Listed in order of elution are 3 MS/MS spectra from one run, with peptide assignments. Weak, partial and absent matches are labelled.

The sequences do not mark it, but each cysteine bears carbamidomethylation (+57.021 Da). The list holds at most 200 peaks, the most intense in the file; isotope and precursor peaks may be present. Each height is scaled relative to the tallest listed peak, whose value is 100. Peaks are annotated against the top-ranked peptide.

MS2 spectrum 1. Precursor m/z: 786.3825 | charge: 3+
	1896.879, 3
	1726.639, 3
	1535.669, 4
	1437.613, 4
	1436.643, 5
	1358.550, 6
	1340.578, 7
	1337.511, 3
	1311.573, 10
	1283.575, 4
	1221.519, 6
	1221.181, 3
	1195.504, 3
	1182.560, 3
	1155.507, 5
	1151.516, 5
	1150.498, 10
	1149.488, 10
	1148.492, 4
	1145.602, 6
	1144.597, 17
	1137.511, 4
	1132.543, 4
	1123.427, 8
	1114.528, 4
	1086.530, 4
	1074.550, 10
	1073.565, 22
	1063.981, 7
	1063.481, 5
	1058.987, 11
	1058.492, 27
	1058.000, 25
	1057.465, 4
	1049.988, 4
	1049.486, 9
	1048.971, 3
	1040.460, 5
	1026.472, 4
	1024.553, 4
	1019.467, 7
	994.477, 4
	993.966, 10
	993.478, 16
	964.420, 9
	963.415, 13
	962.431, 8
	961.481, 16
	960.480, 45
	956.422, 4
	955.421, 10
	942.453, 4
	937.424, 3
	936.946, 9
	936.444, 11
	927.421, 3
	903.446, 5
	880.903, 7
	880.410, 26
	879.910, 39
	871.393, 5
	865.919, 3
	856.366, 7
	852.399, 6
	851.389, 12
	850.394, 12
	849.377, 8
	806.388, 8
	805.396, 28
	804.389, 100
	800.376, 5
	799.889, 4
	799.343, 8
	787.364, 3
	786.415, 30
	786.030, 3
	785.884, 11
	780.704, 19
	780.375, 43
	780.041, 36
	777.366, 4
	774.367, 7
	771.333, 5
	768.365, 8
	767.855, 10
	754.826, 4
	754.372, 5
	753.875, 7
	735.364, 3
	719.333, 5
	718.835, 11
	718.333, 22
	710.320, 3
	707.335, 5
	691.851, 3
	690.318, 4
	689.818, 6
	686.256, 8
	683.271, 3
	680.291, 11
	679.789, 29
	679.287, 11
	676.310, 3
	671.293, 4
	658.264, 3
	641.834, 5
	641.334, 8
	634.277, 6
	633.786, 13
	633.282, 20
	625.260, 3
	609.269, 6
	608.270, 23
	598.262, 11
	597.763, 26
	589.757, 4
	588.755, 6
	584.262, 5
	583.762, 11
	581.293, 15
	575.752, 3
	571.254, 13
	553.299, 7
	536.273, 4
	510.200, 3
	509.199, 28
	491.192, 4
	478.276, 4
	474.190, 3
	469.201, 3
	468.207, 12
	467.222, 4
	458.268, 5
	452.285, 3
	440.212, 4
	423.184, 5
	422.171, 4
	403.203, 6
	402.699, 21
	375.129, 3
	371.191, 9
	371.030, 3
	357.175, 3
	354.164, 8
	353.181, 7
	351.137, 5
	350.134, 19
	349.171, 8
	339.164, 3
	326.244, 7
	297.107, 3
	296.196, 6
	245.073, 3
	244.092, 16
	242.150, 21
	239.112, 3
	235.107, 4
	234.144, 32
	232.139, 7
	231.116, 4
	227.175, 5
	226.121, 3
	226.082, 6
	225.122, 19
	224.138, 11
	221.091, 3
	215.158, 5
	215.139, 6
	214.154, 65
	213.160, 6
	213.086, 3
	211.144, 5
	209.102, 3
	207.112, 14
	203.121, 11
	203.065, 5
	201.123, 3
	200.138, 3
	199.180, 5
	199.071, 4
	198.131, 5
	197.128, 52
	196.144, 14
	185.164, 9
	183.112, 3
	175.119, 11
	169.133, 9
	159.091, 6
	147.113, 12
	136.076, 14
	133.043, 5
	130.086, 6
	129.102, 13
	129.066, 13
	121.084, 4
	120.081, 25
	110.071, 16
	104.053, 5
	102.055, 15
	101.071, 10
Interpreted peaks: 147.11 -> y1 +K; 234.14 -> y2 +S; 349.17 -> y3 +D; 509.20 -> y4 +C; 608.27 -> y5 +V; 707.34 -> y6 +V; 804.39 -> y7 +P; 402.70 -> y7++; 960.48 -> y9 +GV; 1073.57 -> y10 +I; 1144.60 -> y11 +A; 641.33 -> y12++ +H; 691.85 -> y13++ +T; 799.89 -> y15++ +ES; 879.91 -> y16++ +C; 936.44 -> y17++ +I; 993.48 -> y18++ +N; 1058.00 -> y19++ +E; 1114.53 -> y20++ +I; 242.15 -> b2 +QI; 371.19 -> b3 +E; 1283.58 -> b11; 129.10 -> y1-H2O; 130.09 -> y1-NH3; 491.19 -> y4-H2O; 871.39 -> y16-NH3++; 1049.49 -> y19-NH3++; 224.14 -> b2-H2O; 225.12 -> b2-NH3; 353.18 -> b3-H2O; 354.16 -> b3-NH3; 467.22 -> b4-H2O; 468.21 -> b4-NH3; 581.29 -> b5-NH3; 1057.47 -> b9-H2O; 1195.50 -> b10-NH3; 597.76 -> b10-H2O++; 633.28 -> b11-H2O++; 689.82 -> b12-H2O++; 1436.64 -> b13-NH3; 718.33 -> b13-H2O++; 865.92 -> b16-H2O++; 101.07 -> a1; 214.15 -> a2; 780.04 -> precursor-H2O+++; 169.13 -> int VP-CO; 197.13 -> int VP; 203.07 -> int DS; 209.10 -> int HA; 226.08 -> int EN-H2O; 239.11 -> int TH; 244.09 -> int EN; 296.20 -> int VPV; 339.16 -> int IEN-H2O; 357.18 -> int IEN; 375.13 -> int VCD; 571.25 -> int PVVCD; 102.06 -> immonium E; 110.07 -> immonium H; 133.04 -> immonium C(cam); 198.13 -> int VP isotope; 215.16 -> a2 isotope; 403.20 -> y7++ isotope; 510.20 -> y4 isotope; 598.26 -> b10-H2O++ isotope; 609.27 -> y5 isotope; 633.79 -> b11-H2O++ isotope; 641.83 -> y12++ isotope; 690.32 -> b12-H2O++ isotope; 718.84 -> b13-H2O++ isotope; 719.33 -> b13-H2O++ 2nd isotope; 780.38 -> precursor-H2O+++ isotope; 780.70 -> precursor-H2O+++ 2nd isotope; 805.40 -> y7 isotope; 880.41 -> y16++ isotope; 936.95 -> y17++ isotope; 961.48 -> y9 isotope; 1049.99 -> y19-NH3++ isotope; 1145.60 -> y11 isotope
Proposed sequence: QIENICESTHAIGVPVVCDSK with an M+1 precursor
Probability: 99%
Close rivals: -
PTMs: only the fixed ones | Calculated monoisotopic mass: 2355.1199 Da

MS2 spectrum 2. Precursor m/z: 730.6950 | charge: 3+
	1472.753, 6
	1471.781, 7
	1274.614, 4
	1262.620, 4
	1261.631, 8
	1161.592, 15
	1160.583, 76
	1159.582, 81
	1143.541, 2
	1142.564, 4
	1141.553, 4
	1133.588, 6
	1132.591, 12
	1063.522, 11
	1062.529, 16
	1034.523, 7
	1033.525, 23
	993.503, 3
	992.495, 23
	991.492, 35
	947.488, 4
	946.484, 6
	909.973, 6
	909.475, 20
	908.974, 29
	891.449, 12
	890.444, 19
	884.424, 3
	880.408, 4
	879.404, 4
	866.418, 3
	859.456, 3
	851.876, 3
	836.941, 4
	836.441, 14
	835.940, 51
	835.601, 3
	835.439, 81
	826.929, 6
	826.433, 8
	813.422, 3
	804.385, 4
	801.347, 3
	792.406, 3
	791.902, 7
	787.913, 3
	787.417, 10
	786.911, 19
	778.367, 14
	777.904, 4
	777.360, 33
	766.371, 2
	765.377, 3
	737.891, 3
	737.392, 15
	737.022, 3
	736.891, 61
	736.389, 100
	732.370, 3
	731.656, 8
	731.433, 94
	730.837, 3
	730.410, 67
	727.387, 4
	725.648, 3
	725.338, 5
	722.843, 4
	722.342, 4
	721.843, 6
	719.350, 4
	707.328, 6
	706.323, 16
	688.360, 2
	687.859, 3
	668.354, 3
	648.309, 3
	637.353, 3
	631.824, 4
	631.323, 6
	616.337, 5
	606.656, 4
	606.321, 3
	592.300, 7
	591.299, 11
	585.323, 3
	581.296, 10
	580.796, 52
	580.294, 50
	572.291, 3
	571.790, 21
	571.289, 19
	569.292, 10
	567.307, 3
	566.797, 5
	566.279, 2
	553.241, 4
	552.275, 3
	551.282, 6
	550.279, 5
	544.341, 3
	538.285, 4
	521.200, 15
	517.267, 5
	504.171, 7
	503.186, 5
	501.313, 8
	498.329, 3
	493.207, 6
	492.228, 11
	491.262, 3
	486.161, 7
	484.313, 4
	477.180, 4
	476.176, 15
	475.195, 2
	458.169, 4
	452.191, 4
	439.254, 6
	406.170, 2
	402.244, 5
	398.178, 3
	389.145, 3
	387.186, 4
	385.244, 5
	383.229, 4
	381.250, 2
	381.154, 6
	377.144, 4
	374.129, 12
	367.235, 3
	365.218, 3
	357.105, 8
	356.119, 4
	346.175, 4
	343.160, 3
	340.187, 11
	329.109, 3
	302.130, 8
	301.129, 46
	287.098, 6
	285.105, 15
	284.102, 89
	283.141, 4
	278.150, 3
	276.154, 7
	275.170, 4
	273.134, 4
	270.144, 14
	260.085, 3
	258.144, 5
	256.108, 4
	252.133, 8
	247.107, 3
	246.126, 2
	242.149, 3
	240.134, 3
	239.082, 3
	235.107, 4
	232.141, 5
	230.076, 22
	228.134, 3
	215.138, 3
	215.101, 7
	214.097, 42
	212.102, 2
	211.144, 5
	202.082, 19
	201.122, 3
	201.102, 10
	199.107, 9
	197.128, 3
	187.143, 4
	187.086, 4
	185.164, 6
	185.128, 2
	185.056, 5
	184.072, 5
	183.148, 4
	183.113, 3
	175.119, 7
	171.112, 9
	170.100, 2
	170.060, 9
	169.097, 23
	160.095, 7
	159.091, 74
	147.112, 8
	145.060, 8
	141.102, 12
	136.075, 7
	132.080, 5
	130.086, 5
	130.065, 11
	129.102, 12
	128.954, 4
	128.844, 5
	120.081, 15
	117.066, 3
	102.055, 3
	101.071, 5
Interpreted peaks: 175.12 -> y1 +R; 232.14 -> y2 +G; 402.24 -> y4 +AV; 501.31 -> y5 +V; 616.34 -> y6 +D; 859.46 -> y8 +KD; 946.48 -> y9 +S; 1033.53 -> y10 +S; 517.27 -> y10++; 1132.59 -> y11 +V; 566.80 -> y11++; 1261.63 -> y12 +E; 631.32 -> y12++; 687.86 -> y13++ +L; 1471.78 -> y14 +P; 736.39 -> y14++; 786.91 -> y15++ +T; 835.44 -> y16++ +P; 908.97 -> y17++ +F; 145.06 -> b2 +SG; 260.09 -> b3 +N(deam); 374.13 -> b4 +N; 521.20 -> b5 +F; 727.39 -> y14-H2O++; 777.90 -> y15-H2O++; 826.43 -> y16-H2O++; 356.12 -> b4-H2O; 357.11 -> b4-NH3; 503.19 -> b5-H2O; 504.17 -> b5-NH3; 721.84 -> b14-NH3++; 117.07 -> a2; 228.13 -> int AVG; 287.10 -> int GN(deam)N; 340.19 -> int PLE; 346.18 -> int FPT; 377.14 -> int N(deam)NF; 439.25 -> int PLEV; 538.29 -> int PTPLE; 637.35 -> int PTPLEV; 102.06 -> immonium E; 120.08 -> immonium F; 631.82 -> y12++ isotope; 688.36 -> y13++ isotope; 722.34 -> b14-NH3++ isotope; 722.84 -> b14-NH3++ 2nd isotope; 736.89 -> y14++ isotope; 737.39 -> y14++ 2nd isotope; 737.89 -> y14++ 3rd isotope; 787.42 -> y15++ isotope; 787.91 -> y15++ 2nd isotope; 826.93 -> y16-H2O++ isotope; 835.94 -> y16++ isotope; 836.44 -> y16++ 2nd isotope; 836.94 -> y16++ 3rd isotope; 909.48 -> y17++ isotope; 909.97 -> y17++ 2nd isotope; 947.49 -> y9 isotope; 1034.52 -> y10 isotope; 1133.59 -> y11 isotope
Proposed sequence: SGN(deam)NFPTPLEVSSKDDVAVGR
Probability: 65%
Close rivals: SGNN(deam)FPTPLEVSSKDDVAVGR (prob. 30%)
Localization is not certain.

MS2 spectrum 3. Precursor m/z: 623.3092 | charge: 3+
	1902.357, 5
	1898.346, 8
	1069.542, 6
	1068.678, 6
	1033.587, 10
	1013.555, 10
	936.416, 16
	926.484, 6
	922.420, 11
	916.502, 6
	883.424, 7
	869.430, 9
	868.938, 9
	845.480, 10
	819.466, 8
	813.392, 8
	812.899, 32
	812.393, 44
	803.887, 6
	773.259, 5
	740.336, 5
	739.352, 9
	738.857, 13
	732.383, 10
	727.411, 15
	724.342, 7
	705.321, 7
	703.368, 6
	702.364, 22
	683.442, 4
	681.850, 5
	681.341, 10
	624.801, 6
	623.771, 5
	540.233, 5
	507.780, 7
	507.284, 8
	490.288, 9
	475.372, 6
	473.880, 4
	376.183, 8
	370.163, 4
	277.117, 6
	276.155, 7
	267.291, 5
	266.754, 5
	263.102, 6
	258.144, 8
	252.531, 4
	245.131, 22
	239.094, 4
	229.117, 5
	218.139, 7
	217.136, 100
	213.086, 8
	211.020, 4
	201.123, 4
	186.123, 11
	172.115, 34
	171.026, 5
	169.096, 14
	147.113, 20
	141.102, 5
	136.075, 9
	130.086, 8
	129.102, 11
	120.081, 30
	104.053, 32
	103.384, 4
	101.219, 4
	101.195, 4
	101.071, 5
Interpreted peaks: 147.11 -> y1 +K; 276.16 -> y2 +E; 490.29 -> y4 +TL; 702.36 -> y6 +PD; 936.42 -> y8 +PD(na); 681.34 -> y12++; 738.86 -> y13++ +D; 812.39 -> y14++ +F; 868.94 -> y15++ +L; 245.13 -> b2 +ML; 129.10 -> y1-H2O; 130.09 -> y1-NH3; 258.14 -> y2-H2O; 803.89 -> y14-NH3++; 217.14 -> a2; 141.10 -> int AP-CO; 169.10 -> int AP; 201.12 -> int DI-CO; 213.09 -> int PD; 229.12 -> int DI; 263.10 -> int FD; 376.18 -> int LFD; 101.07 -> immonium Q; 104.05 -> immonium M; 120.08 -> immonium F; 218.14 -> a2 isotope; 703.37 -> y6 isotope; 739.35 -> y13++ isotope; 812.90 -> y14++ isotope
Proposed sequence: MLFDILQAPDPDTLEK, carrying a sodium ion in place of a proton (+21.982 Da) at an undetermined site
Probability: 90%
Close rivals: -
Species: Marchantia polymorpha

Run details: Organism: Marchantia polymorpha. Sample details: run type: fraction series; material: thallus with rhizoids; pooled conditions: Tak-1, Tak-2, Mpfer-1, Mpmri-1; extract: strong cation exchange fractionation; fraction: SCX fraction 6. Protease used: trypsin. Acquired on Q Exactive Plus with HCD.